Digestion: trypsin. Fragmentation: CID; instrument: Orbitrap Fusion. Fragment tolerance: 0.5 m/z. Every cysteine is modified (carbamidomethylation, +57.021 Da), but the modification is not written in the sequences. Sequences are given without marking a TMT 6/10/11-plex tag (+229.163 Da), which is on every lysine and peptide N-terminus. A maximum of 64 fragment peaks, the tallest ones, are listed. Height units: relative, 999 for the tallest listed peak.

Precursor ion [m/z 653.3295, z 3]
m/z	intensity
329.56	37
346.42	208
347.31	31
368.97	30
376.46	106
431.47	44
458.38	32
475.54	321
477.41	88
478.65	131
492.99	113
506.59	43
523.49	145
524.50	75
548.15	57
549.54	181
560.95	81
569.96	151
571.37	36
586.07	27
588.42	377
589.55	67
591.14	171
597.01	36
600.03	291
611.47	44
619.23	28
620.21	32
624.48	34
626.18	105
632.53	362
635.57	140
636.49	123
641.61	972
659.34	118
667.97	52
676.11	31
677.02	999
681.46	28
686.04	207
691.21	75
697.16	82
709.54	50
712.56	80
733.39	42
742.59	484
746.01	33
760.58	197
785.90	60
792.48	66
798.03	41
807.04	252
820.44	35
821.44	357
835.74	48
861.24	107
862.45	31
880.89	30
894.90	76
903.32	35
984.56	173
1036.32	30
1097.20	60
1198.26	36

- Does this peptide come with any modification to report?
  Yes, it is modified: oxidation on M4.

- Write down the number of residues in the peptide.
  The peptide is 15 residues long.

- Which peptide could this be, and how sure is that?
  - YLTM[+15.9949]DDLTTALEGNR: 99%

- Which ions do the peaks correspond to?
  346.42 is y3 | 475.54 is y4 | 588.42 is y5 | 659.34 is y6 | 760.58 is y7 | 431.47 is y8^2 | 506.59 is b2 | 984.56 is b6 | 492.99 is b6^2 | 549.54 is b7^2 | 600.03 is b8^2 | 686.04 is b10^2 | 742.59 is b11^2 | 807.04 is b12^2 | 835.74 is b13^2 | 458.38 is y4-17 | 571.37 is y5-17 | 591.14 is b8-18^2 | 641.61 is b9-18^2

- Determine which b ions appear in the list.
  b2, b6, b7, b8, b10, b11, b12 and b13.

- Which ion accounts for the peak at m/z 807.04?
  The ion observed at m/z 807.04 is b12^2. It represents the first 12 residues (YLTMDDLTTALE), charge 2+.

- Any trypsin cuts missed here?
  None.

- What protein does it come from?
  Branched-chain-amino-acid aminotransferase, cytosolic (BCAT1, P54687), residues 310 to 324.